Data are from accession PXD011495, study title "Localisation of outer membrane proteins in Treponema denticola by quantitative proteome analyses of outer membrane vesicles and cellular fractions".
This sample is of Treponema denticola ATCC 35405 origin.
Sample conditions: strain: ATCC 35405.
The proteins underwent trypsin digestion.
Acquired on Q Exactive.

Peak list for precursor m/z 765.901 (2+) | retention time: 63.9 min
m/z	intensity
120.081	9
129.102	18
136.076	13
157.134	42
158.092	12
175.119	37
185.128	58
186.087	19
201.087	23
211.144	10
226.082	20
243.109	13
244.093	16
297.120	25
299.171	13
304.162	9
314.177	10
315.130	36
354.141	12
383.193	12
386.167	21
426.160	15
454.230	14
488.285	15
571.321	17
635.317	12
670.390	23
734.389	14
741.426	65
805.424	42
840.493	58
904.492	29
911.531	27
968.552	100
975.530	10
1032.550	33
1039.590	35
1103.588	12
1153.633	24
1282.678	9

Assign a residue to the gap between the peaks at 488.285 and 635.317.
The residue matching the gap of 147.032 is methionine (M) with oxidation, residue mass 147.035.

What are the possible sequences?
IAENAGAVAVM[Oxidation]ALER [99%]

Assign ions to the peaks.
ion	m/z
y1	175.119
y2	304.162
y4	488.285
y5	635.317
y6	734.389
y7	805.424
y8	904.492
y9	975.530
y10	1032.550
y11	1103.588
b2	185.128
y1-NH3	158.092
y5-CH4SO	571.321
y6-CH4SO	670.390
y7-CH4SO	741.426
y8-CH4SO	840.493
y9-CH4SO	911.531
y10-CH4SO	968.552
y11-CH4SO	1039.590
y12-CH4SO	1153.633
y13-CH4SO	1282.678
a2	157.134
internal NAG	243.109
internal AEN-H2O	297.120
internal AGAV	299.171
internal AEN	315.130
internal AENA	386.167